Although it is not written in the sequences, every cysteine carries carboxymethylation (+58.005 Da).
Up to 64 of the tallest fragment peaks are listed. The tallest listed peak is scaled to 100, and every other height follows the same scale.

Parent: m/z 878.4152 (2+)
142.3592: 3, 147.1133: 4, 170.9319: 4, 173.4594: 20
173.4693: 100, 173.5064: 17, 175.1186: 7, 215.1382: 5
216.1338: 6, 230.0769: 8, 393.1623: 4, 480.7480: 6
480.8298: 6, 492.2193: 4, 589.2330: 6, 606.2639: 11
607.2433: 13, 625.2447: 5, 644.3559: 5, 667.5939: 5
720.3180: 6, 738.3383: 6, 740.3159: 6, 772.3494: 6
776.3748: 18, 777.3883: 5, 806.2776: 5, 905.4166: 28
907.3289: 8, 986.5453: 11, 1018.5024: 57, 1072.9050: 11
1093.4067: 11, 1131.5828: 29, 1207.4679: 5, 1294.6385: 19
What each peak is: 175.1186: y1; 393.1623: y3; 492.2193: y4; 589.2330: y5-NH3; 606.2639: y5; 607.2433: b6-H2O; 625.2447: b6; 720.3180: b7-H2O; 738.3383: b7; 776.3748: y7; 777.3883: y14²⁺; 905.4166: y8; 1018.5024: y9; 1131.5828: y10; 1294.6385: y11
Rank 1: SDTGTYIIEAVNVCGR, probability 99%
PTMs: only the fixed ones | Molecular formula: C73H118N20O28S | Precursor mass error: +0.8 ppm | Explained intensity: 46%

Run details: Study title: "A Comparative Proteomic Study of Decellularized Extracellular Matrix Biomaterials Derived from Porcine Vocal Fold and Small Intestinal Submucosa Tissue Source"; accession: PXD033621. Species sampled: Sus scrofa. Conditions of this sample: material: vocal fold; treatment: native (not decellularized). Peptides were produced with trypsin as the protease. Analysis was carried out on Orbitrap Fusion.